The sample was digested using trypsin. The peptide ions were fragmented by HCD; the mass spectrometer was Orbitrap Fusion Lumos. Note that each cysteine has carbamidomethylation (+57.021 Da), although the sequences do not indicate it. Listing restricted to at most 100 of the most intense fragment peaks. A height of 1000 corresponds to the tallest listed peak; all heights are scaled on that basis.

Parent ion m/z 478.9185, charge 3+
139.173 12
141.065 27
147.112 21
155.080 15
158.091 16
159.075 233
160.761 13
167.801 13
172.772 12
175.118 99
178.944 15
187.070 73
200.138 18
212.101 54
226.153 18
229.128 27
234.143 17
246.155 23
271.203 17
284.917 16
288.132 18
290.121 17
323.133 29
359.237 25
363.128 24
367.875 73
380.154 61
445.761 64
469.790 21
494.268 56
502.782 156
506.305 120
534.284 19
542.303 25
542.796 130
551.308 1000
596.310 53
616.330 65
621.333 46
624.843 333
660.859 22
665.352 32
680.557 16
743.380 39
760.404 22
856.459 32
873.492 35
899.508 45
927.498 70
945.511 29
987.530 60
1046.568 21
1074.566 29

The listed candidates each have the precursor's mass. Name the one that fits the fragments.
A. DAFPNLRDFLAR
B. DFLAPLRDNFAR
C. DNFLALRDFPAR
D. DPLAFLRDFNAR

A (DAFPNLRDFLAR). Matched b and y ions per candidate: 10 for A, 2 for B, 3 for C and 2 for D.

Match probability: 99%
Matched peaks: y1-NH3 (158.091), a2 (159.075), y1 (175.118), b2 (187.070), int(PN) (212.101), y2-NH3 (229.128), y2 (246.155), y3 (359.237), y9^3 (367.875), y7^2 (445.761), y8-NH3^2 (494.268), y8^2 (502.782), y4 (506.305), y9-H2O^2 (542.303), y9-NH3^2 (542.796), y9^2 (551.308), int(PNLRD) (596.310), y10-NH3^2 (616.330), y5 (621.333), y10^2 (624.843), int(PNLRDF) (743.380), y6-NH3 (760.404), y7-NH3 (873.492), y8-NH3 (987.530)